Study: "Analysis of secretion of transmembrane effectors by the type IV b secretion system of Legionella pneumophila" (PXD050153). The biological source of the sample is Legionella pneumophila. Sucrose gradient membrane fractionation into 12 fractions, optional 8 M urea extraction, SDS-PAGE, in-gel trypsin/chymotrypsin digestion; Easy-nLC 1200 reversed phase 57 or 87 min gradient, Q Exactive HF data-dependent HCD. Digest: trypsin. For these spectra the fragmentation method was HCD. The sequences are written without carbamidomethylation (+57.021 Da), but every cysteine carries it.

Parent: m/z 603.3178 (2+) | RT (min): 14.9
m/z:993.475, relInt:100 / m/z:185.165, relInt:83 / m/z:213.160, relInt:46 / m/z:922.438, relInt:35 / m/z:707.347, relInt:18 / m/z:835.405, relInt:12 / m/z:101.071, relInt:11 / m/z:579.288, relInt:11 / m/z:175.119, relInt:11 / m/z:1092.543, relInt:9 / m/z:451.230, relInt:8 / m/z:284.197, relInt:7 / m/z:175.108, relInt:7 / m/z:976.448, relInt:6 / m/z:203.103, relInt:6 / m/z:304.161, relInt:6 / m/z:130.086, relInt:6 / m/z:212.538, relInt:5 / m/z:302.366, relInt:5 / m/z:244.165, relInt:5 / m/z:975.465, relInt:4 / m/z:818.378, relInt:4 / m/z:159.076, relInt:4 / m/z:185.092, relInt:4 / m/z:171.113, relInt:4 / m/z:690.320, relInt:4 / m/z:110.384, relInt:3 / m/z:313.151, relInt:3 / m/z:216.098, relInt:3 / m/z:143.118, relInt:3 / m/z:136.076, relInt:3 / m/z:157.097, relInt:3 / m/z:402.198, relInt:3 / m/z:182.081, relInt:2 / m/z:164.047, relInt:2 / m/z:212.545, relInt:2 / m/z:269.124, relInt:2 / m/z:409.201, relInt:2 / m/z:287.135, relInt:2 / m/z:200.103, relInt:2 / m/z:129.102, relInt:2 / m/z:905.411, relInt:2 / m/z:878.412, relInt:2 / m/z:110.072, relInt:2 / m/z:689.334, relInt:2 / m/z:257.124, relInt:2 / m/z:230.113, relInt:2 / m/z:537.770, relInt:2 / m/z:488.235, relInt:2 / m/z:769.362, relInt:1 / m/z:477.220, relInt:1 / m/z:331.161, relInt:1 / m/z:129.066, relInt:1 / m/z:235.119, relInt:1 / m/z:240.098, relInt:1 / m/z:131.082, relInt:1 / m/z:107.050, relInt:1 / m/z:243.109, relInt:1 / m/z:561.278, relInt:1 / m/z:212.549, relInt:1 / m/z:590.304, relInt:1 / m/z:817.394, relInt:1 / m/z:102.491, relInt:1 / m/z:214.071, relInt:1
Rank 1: IVASQQQFER
Match probability: 0.99
Other possibilities: none close
Molecular formula: C52H84N16O17
Calculated monoisotopic mass: 1204.6200 Da
Error: +0.8 ppm
Explained intensity: 82%
Protein's organism: Legionella pneumophila
Measured neutral mass: 1204.621 Da
Residues the ladder does not order: none
Annotated peaks:
993.475	y8
185.165	a2
213.160	b2
922.438	y7
707.347	y5
835.405	y6
101.071	Imm-Q
579.288	y4
175.119	y1
1092.543	y9
451.230	y3
284.197	b3
976.448	y8-NH3
304.161	y2
975.465	y8-H2O
818.378	y6-NH3
159.076	int AS
171.113	int VA
690.320	y5-NH3
216.098	int SQ
143.118	int VA-CO
409.201	y6-H2O++
287.135	y2-NH3
905.411	y7-NH3
689.334	y5-H2O
257.124	int QQ
537.770	y9-H2O++
488.235	y8-H2O++
131.082	int AS-CO
561.278	y4-H2O
817.394	y6-H2O